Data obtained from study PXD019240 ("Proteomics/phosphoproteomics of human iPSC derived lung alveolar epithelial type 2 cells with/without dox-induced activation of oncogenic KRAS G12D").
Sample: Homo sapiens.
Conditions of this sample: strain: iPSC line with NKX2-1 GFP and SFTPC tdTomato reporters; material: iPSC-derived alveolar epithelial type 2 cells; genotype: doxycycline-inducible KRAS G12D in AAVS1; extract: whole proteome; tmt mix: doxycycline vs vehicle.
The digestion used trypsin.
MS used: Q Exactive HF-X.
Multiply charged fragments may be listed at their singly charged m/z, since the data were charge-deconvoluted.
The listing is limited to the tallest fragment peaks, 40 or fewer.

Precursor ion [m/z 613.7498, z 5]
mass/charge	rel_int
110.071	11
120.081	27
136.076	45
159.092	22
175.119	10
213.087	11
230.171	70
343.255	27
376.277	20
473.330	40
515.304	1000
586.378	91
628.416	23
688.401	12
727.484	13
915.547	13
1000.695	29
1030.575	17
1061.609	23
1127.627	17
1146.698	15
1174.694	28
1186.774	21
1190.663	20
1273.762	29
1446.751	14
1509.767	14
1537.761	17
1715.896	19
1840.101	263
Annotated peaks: 376.277 = y1 +K[TMT6plex]; 473.330 = y2 +P; 1000.695 = y5 +GK[TMT6plex]I; 1186.774 = y6 +W; 343.255 = b1 +[TMT6plex]-L; 1061.609 = b5; 1174.694 = b6 +L; 1273.762 = b7 +V; 1715.896 = b11; 1146.698 = a6; 136.076 = Y immonium; 159.092 = W immonium; 230.171 = whole tag
Proposed sequence: [TMT6plex]-LMDDK[TMT6plex]LVPDDDYWGK[TMT6plex]IPK[TMT6plex] (confidence 0.99)
Mods: a TMT 6/10/11-plex tag on the N-terminus, a TMT 6/10/11-plex tag on K5, a TMT 6/10/11-plex tag on K15 and a TMT 6/10/11-plex tag on K18 | Precursor mass error: -0.0 ppm | Intensity explained: 20% | Cleavages seen: 9 of 17 | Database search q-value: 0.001 | Organism: Homo sapiens | Measured neutral mass: 3063.713 Da | Order taken from the database: M2-K5, P8-D11, G14-I16